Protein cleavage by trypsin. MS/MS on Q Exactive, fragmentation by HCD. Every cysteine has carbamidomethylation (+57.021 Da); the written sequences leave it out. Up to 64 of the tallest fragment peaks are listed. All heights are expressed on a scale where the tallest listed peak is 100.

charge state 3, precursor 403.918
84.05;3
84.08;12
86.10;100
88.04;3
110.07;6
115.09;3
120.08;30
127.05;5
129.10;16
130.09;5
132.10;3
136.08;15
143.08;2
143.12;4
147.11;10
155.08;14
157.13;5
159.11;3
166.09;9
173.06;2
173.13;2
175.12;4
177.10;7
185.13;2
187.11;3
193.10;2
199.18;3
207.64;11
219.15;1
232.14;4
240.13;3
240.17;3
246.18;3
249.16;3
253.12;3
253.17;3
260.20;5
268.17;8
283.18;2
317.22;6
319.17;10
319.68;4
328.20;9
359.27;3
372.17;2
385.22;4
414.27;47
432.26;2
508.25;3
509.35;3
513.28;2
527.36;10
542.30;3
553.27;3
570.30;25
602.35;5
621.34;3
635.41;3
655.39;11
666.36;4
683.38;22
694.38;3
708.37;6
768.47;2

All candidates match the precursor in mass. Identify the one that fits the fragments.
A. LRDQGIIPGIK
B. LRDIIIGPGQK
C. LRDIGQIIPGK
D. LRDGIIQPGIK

The peptide is LRDQGIIPGIK (A). The counts of b and y ions that match are 11 for A, 2 for B, 6 for C and 7 for D.

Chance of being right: 0.99
Fragment matches:
imm Q-NH3 84.05
imm K-NH3 84.08
imm L/I 86.10
imm D 88.04
y_1-H2O+ 129.10
y_1-NH3+ 130.09
y_1+ 147.11
internal-PG 155.08
y_3++ 159.11
y_4++ 207.64
b_2-NH3+ 253.17
y_2+ 260.20
internal-IPG 268.17
y_3+ 317.22
b_3+ 385.22
y_4+ 414.27
b_4+ 513.28
y_5+ 527.36
a_5+ 542.30
b_5-NH3+ 553.27
b_5+ 570.30
a_6+ 655.39
b_6-NH3+ 666.36
b_6+ 683.38